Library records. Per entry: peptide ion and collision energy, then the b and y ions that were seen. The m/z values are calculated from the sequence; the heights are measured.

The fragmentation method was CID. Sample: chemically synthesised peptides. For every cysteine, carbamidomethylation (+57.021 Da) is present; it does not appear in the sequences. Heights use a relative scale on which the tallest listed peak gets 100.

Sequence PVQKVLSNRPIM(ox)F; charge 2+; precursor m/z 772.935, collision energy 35
313.122 8 y2
325.187 17 b3
453.282 20 b4
523.258 19 y4
546.797 2 y9 2+
552.350 30 b5
560.335 2 b10 2+
610.845 6 y10 2+
616.877 17 b11 2+
665.434 61 b6
674.874 28 y11 2+
679.360 15 y5
690.395 57 b12 2+
724.408 7 y12 2+
752.466 12 b7
793.403 17 y6
866.509 5 b8
880.435 68 y7
993.519 100 y8
1022.611 34 b9
1092.587 55 y9
1220.682 19 y10
1232.747 7 b11
1348.741 3 y11

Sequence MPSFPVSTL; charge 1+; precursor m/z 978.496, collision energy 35
316.133 3 b3
320.182 3 y3
463.201 9 b4
516.303 100 y5
560.254 2 b5
659.322 32 b6
663.371 21 y6
746.354 15 b7
750.403 9 y7
847.456 58 y8

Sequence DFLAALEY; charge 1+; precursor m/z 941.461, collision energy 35
376.187 1 b3
447.224 6 b4
495.245 3 y4
518.261 21 b5
566.282 2 y5
631.345 47 b6
679.366 2 y6
760.388 100 b7

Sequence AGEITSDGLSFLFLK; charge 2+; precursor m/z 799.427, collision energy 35
258.108 9 b3
260.197 8 y2
371.193 16 b4
407.265 32 y3
472.240 13 b5
520.349 23 y4
559.272 7 b6
667.418 23 y5
670.877 10 y12 2+
674.299 19 b7
731.321 4 b8
735.398 3 y13 2+
754.450 59 y6
844.405 28 b9
867.534 12 y7
924.555 44 y8
931.437 11 b10
1039.582 42 y9
1078.505 11 b11
1126.614 85 y10
1191.589 33 b12
1227.662 100 y11
1338.658 16 b13
1340.746 10 y12
1451.742 16 b14

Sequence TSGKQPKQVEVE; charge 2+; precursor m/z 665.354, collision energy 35
247.129 8 y2
374.203 10 b4
376.171 2 y3
414.727 2 y7 2+
475.240 5 y4
477.772 10 b9 2+
478.756 2 y8 2+
502.262 44 b5
542.293 43 b10 2+
542.803 11 y9 2+
571.314 28 y10 2+
591.828 100 b11 2+
599.315 4 b6
603.298 3 y5
614.830 5 y11 2+
727.410 10 b7
731.393 4 y6
828.446 46 y7
855.468 10 b8
954.537 26 b9
956.505 13 y8
1083.579 14 b10
1084.600 12 y9
1141.621 3 y10
1182.648 5 b11

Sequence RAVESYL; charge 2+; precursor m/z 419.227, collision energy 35
132.102 17 y1
295.165 8 y2
327.214 2 b3
353.680 11 b6 2+
382.197 5 y3
456.257 7 b4
511.240 2 y4
543.289 13 b5
706.352 100 b6

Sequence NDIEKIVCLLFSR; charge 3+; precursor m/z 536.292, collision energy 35
175.119 4 y1
230.077 13 b2
261.655 6 y4 2+
262.151 10 y2
318.197 3 y5 2+
343.161 20 b3
398.213 13 y6 2+
406.729 9 b7 2+
409.219 57 y3
447.747 7 y7 2+
472.204 20 b4
486.745 12 b8 2+
504.289 17 y8 2+
522.303 46 y4
543.287 3 b9 2+
568.336 3 y9 2+
599.829 19 b10 2+
600.299 14 b5
632.858 59 y10 2+
635.388 13 y5
673.363 9 b11 2+
689.400 100 y11 2+
713.383 7 b6
716.879 4 b12 2+
746.913 6 y12 2+
795.418 14 y6
812.451 13 b7
972.482 6 b8
1085.566 4 b9

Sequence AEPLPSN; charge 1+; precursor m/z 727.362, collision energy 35
220.093 1 y2
298.140 1 b3
317.146 60 y3
411.224 5 b4
508.277 2 b5
527.282 100 y5
595.309 4 b6

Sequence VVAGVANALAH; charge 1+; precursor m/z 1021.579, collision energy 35
327.203 3 b4
340.198 5 y3
411.235 10 y4
426.271 7 b5
497.308 10 b6
525.278 27 y5
596.315 35 y6
611.351 11 b7
682.388 61 b8
695.383 8 y7
752.405 42 y8
795.472 72 b9
823.442 62 y9
866.509 100 b10
922.510 5 y10

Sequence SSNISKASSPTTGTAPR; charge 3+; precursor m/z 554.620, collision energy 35
289.114 6 b3
343.209 17 y3
400.717 61 y8 2+
402.198 28 b4
444.257 50 y4
480.243 6 b10 2+
489.230 6 b5
501.278 100 y5
523.267 17 y11 2+
530.767 44 b11 2+
581.291 22 b12 2+
587.315 11 y12 2+
602.326 28 y6
609.802 17 b13 2+
630.831 39 y13 2+
660.326 11 b14 2+
687.373 17 y14 2+
688.362 6 b7
695.844 11 b15 2+
703.373 11 y7
744.394 28 y15 2+
775.394 22 b8
800.426 11 y8
862.427 56 b9

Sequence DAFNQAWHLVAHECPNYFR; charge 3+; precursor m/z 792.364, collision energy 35
322.187 2 y2
334.140 4 b3
348.677 2 y5 2+
448.183 4 b4
485.251 3 y3
485.712 1 b8 2+
542.254 2 b9 2+
561.743 26 y8 2+
576.241 6 b5
597.261 23 y9 2+
599.294 2 y4
647.278 24 b6
696.346 62 y5
703.338 29 y11 2+
760.357 40 b13 2+
771.867 64 y12 2+
833.358 3 b7
840.373 20 b14 2+
856.377 54 y6
864.907 86 y13 2+
888.899 1 b15 2+
900.425 100 y14 2+
945.921 3 b16 2+
964.455 37 y15 2+
970.417 9 b8
985.420 40 y7
1021.476 80 y16 2+
1027.452 6 b17 2+
1083.501 11 b9
1095.010 27 y17 2+
1100.987 12 b18 2+
1122.479 17 y8
1182.569 13 b10
1193.516 16 y9
1253.606 18 b11
1292.584 7 y10
1405.668 3 y11

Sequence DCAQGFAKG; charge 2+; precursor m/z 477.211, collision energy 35
204.134 22 y2
211.624 2 y4 2+
240.134 2 y5 2+
275.171 23 y3
276.065 58 b2
347.102 28 b3
419.697 14 y8 2+
422.240 12 y4
439.695 46 b8 2+
532.182 11 b5
607.320 35 y6
678.357 100 y7
679.250 58 b6
750.288 56 b7

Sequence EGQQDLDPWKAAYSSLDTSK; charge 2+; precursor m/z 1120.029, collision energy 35
335.193 4 y3
450.219 3 y4
558.215 3 b5
563.304 3 y5
650.336 7 y6
671.299 2 b6
727.370 5 y13 2+
737.368 12 y7
751.849 2 b13 2+
784.883 1 y14 2+
786.326 17 b7
841.425 10 y15 2+
898.939 2 y16 2+
900.431 13 y8
962.968 2 y17 2+
971.468 14 y9
1026.997 2 y18 2+
1042.505 21 y10
1046.977 3 b19 2+
1055.508 15 y19 2+
1069.458 8 b9
1170.600 8 y11
1197.553 2 b10
1268.591 3 b11
1339.628 8 b12
1356.679 2 y12
1453.732 100 y13
1502.691 4 b13
1568.759 10 y14
1589.723 2 b14
1676.755 2 b15
1681.843 9 y15
1789.839 2 b16
1796.870 1 y16
1904.866 7 b17

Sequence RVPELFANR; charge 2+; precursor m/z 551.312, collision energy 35
175.119 15 y1
254.137 2 y4 2+
256.177 15 b2
289.162 3 y2
360.199 4 y3
371.716 3 b6 2+
407.235 2 b7 2+
423.727 16 y7 2+
473.261 6 y8 2+
482.272 54 b4
507.267 11 y4
595.356 28 b5
620.352 64 y5
742.425 35 b6
749.394 4 y6
813.462 30 b7
846.447 100 y7
927.505 36 b8
945.515 46 y8